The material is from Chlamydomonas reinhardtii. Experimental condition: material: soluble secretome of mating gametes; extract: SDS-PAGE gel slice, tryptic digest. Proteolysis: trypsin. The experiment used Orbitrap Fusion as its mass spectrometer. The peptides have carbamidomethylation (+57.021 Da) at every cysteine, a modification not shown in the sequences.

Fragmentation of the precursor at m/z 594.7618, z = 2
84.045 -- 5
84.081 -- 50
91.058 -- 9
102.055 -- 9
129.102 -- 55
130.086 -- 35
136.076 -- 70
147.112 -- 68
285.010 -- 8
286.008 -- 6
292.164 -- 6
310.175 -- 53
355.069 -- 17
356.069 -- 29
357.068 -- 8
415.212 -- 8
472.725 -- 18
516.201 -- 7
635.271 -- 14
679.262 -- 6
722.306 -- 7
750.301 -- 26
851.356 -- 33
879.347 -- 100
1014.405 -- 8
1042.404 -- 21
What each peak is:
  879.347 b7
  136.076 imm(Y)
  147.112 y1
  129.102 y1-H2O
  310.175 y2
  84.081 imm(K-NH3)
  130.086 y1-NH3
  750.301 b6
  1042.404 b8
  472.725 y7 2+
  102.055 a1
  415.212 y6 2+
  722.306 a6
  516.201 b4
  292.164 y2-H2O
  679.262 b5
  84.045 imm(E-H2O)
Candidate peptides:
- (+42.01)-SDDRYAEYK	almost certain
Precursor mass error: -0.4 ppm | Explained intensity: 81% | Bonds covered: 7 of 8 | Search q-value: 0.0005 | Organism: Chlamydomonas reinhardtii | Precursor neutral mass: 1187.509 Da | Order taken from the database: S1-D2